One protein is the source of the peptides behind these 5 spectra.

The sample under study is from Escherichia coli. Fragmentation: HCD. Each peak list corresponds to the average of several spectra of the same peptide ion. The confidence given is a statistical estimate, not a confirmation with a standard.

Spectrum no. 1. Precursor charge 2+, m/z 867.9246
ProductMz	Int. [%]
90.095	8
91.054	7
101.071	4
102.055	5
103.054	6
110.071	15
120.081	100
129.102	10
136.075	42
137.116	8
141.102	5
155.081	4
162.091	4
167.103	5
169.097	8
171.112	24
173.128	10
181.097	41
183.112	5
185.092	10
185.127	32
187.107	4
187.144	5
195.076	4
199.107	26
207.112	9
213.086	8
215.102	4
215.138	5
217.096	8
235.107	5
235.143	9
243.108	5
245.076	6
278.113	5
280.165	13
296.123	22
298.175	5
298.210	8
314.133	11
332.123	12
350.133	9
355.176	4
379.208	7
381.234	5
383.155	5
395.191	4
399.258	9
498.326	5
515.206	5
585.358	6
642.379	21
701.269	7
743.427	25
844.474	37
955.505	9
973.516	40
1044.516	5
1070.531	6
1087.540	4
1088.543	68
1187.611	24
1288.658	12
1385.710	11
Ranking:
1) FSDPTVDETTGSVTLR[Label:13C(6)15N(4)] - 0.99
Assigned peaks: 185.127: y1+; 298.210: y2+; 399.258: y3+; 498.326: y4+; 585.358: y5+; 642.379: y6+; 743.427: y7+; 844.474: y8+; 973.516: y9+; 1088.543: y10+; 1187.611: y11+; 1288.658: y12+; 1385.710: y13+; 235.107: b2+; 350.133: b3+; 955.505: y9-H2O+; 1070.531: y10-H2O+; 217.096: b2-H2O+; 332.123: b3-H2O+; 207.112: a2+; 169.097: internal SV-H2O; 171.112: internal PT-CO; 181.097: internal PT-H2O; 185.092: internal DP-CO; 187.107: internal SV; 187.144: internal TL-CO; 199.107: internal PT; 213.086: internal DP; 215.102: internal VD; 215.138: internal TL; 245.076: internal DE; 280.165: internal PTV-H2O; 296.123: internal DPT-H2O; 298.175: internal PTV; 314.133: internal DPT; 102.055: immonium E; 120.081: immonium F

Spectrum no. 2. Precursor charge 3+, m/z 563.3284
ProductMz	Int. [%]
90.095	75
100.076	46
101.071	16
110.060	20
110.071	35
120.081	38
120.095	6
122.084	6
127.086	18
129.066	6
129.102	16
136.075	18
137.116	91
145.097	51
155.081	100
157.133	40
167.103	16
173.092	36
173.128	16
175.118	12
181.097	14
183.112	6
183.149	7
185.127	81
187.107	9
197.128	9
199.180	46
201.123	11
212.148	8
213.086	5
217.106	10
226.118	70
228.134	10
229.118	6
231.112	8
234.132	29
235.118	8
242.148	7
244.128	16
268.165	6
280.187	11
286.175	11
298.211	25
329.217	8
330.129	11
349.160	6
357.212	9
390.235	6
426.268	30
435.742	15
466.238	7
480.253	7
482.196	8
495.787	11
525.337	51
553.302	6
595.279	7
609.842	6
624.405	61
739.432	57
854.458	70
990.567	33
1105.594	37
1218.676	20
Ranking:
1) ATALILDK[Label:13C(6)15N(2)]DDVVQLR[Label:13C(6)15N(4)] - 0.99
Assigned peaks: 185.127: y1+; 298.211: y2+; 426.268: y3+; 525.337: y4+; 624.405: y5+; 739.432: y6+; 854.458: y7+; 990.567: y8+; 495.787: y8++; 1105.594: y9+; 553.302: y9++; 1218.676: y10+; 609.842: y10++; 173.092: b2+; 244.128: b3+; 357.212: b4+; 155.081: b2-H2O+; 226.118: b3-H2O+; 145.097: a2+; 329.217: a4+; 201.123: internal LD-CO; 228.134: internal VQ; 229.118: internal LD; 242.148: internal QL; 268.165: internal TAL-H2O; 286.175: internal TAL; 330.129: internal DDV; 466.238: internal K[Label:13C(6)15N(2)]DDV; 480.253: internal LDK[Label:13C(6)15N(2)]D; 482.196: internal DK[Label:13C(6)15N(2)]DD; 101.071: immonium Q

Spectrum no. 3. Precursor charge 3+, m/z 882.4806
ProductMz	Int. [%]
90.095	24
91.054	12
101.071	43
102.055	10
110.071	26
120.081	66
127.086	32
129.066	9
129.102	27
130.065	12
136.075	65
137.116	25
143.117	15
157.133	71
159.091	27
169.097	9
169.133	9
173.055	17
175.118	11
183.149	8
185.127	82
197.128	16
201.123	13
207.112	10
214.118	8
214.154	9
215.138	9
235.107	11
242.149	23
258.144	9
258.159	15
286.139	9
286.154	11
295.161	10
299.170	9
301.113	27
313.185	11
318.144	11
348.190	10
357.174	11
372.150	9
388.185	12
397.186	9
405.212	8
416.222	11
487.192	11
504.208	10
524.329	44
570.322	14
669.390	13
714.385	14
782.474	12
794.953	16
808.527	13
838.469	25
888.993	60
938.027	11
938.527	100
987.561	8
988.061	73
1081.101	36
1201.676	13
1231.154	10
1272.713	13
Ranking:
1) AIGDQWVVTSGLQAGDR[Label:13C(6)15N(4)]VIVSGLQR[Label:13C(6)15N(4)] - 0.99
Assigned peaks: 313.185: y2+; 570.322: y5+; 669.390: y6+; 782.474: y7+; 524.329: y9++; 794.953: y15++; 838.469: y16++; 888.993: y17++; 938.527: y18++; 988.061: y19++; 1081.101: y20++; 185.127: b2+; 242.149: b3+; 357.174: b4+; 1231.154: b24++; 157.133: a2+; 214.154: a3+; 129.066: internal AG; 173.055: internal GD; 201.123: internal VT; 258.144: internal SGL; 258.159: internal WV-CO; 286.139: internal IGD; 286.154: internal WV; 299.170: internal GLQ; 301.113: internal GDQ; 372.150: internal QAGD; 487.192: internal GDQW; 101.071: immonium Q; 159.091: immonium W

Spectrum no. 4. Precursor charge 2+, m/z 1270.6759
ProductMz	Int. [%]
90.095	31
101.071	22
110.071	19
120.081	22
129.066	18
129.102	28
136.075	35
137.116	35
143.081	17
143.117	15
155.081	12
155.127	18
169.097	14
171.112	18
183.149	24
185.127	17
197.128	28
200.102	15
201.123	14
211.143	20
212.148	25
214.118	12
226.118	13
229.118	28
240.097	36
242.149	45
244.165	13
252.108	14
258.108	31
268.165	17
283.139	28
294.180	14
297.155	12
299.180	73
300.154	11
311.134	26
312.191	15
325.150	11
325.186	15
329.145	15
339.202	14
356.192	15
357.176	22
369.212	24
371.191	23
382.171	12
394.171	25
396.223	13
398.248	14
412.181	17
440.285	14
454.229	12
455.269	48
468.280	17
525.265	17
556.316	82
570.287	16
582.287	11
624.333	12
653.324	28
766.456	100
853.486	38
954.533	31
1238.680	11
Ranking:
1) AAVEQATINLQYANVTSPITGVSGK[Label:13C(6)15N(2)] - 0.99
Assigned peaks: 155.127: y1+; 212.148: y2+; 299.180: y3+; 398.248: y4+; 455.269: y5+; 556.316: y6+; 766.456: y8+; 853.486: y9+; 954.533: y10+; 1238.680: y13+; 143.081: b2+; 242.149: b3+; 371.191: b4+; 570.287: b6+; 137.116: y1-H2O+; 653.324: b7-H2O+; 143.117: internal AV-CO; 171.112: internal AV; 183.149: internal PI-CO; 200.102: internal QA; 201.123: internal VT; 211.143: internal PI; 214.118: internal NV; 229.118: internal VE; 240.097: internal EQ-H2O; 258.108: internal EQ; 294.180: internal PIT-H2O; 300.154: internal AVE; 311.134: internal EQA-H2O; 312.191: internal PIT; 329.145: internal EQA; 356.192: internal NLQ; 357.176: internal VEQ; 369.212: internal PITG; 468.280: internal PITGV; 101.071: immonium Q; 136.075: immonium Y

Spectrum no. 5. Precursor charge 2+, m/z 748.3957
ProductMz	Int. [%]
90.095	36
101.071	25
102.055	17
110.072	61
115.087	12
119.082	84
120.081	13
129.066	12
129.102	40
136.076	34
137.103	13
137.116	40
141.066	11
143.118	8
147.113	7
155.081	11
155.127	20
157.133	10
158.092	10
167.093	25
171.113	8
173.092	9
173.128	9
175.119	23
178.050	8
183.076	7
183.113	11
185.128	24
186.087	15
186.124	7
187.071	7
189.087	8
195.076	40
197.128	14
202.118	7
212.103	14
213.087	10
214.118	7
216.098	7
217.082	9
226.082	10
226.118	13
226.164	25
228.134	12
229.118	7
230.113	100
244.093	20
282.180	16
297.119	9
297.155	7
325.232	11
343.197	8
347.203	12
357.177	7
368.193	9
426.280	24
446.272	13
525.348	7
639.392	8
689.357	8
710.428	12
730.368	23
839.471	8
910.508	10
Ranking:
1) TQLNEAEANVTVAK[Label:13C(6)15N(2)] - 0.99
Assigned peaks: 155.127: y1+; 226.164: y2+; 325.232: y3+; 426.280: y4+; 525.348: y5+; 639.392: y6+; 710.428: y7+; 839.471: y8+; 910.508: y9+; 230.113: b2+; 343.197: b3+; 137.116: y1-H2O+; 347.203: y7-NH3++; 689.357: y13-NH3++; 212.103: b2-H2O+; 213.087: b2-NH3+; 202.118: a2+; 357.177: internal LNE; 101.071: immonium Q; 102.055: immonium E

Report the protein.
Multidrug resistance protein MdtE (mdtE, P37636).

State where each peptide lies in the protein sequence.
TQLNEAEANVTVAK (144-157), AAVEQATINLQYANVTSPITGVSGK (158-182), FSDPTVDETTGSVTLR (258-273), ATALILDKDDVVQLR (317-331), AIGDQWVVTSGLQAGDRVIVSGLQR (338-362).

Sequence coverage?
25% coverage, from 95 of 385 residues.